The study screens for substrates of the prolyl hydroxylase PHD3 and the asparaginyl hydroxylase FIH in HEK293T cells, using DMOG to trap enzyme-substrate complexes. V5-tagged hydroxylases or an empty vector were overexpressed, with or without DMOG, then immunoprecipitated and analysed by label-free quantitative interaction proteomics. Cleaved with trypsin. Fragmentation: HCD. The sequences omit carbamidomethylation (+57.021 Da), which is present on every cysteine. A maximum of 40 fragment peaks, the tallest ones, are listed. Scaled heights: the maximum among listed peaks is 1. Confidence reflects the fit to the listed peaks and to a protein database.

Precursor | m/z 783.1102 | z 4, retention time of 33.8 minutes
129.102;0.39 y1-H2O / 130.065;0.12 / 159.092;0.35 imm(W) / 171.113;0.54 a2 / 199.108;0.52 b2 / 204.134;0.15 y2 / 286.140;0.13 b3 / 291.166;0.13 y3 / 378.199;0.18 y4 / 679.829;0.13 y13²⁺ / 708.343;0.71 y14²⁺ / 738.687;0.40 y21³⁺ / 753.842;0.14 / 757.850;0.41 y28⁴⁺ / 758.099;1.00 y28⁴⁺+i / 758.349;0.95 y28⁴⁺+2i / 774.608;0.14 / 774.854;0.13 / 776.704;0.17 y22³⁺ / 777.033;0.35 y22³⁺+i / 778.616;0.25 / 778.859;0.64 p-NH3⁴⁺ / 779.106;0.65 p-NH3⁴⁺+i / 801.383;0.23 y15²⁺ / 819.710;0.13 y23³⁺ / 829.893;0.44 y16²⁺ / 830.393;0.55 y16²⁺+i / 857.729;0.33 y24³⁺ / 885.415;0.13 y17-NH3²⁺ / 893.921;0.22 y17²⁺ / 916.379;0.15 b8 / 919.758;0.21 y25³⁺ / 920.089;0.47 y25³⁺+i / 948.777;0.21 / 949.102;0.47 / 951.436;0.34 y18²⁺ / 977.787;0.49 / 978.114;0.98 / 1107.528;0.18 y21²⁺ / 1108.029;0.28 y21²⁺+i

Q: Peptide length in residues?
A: The peptide is 29 residues long.

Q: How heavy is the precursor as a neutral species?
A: M = (m/z − 1.00728) × 4 = 3128.412 Da.

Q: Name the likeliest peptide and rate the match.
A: TPSSWNENPSKDQGWGGGRQPNQGWSSGK
Posterior probability: 99%